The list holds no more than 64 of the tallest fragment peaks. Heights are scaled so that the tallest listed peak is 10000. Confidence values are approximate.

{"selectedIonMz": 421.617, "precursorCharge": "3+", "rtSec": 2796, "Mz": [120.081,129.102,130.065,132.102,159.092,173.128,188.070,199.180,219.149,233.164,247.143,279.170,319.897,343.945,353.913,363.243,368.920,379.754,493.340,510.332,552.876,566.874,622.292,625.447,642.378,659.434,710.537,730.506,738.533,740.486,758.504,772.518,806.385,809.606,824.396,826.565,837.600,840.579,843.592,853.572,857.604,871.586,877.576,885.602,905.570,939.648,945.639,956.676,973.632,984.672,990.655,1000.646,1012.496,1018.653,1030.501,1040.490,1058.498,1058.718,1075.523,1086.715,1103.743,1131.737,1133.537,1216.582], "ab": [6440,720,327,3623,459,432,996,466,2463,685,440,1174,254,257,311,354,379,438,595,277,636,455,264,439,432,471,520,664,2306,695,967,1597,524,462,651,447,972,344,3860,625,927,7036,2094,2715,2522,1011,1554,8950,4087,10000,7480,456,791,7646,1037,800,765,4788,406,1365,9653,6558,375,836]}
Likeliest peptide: FVKRKVIIFL (confident)
Mods: none
Chemical formula: C64H107N15O11
Explained intensity: 52%
Bond coverage: 6 of 9
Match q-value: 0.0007
From protein: Protein Lines homolog 1 (LINS1, Q8NG48)
Position in protein: 294-303
Protein's organism: Homo sapiens
Precursor neutral mass: 1261.829 Da
Stretches of unproven order: F1-V2, K3-K5
What each peak is:
120.081 imm F
132.102 y1
219.149 a2
247.143 b2
279.170 y2
379.754 b6++
659.434 b5
730.506 a6
740.486 b6-H2O
758.504 b6
843.592 a7
853.572 b7-H2O
871.586 b7
956.676 a8
984.672 b8
1103.743 a9
1131.737 b9

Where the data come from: The material is from Homo sapiens. The study asks whether proteasome-catalyzed peptide cis-splicing generates HLA class I-bound HIV-1 epitopes on infected cells. HLA-I peptides were immunoprecipitated from HIV-1-infected and uninfected human cell lines (C8166 T cells and CD4.221 single HLA allele transfectants) and sequenced de novo by LC-MS/MS to find spliced viral peptides. Measurement was carried out with no protease digestion. What were the spectra measured on? Orbitrap Fusion Lumos.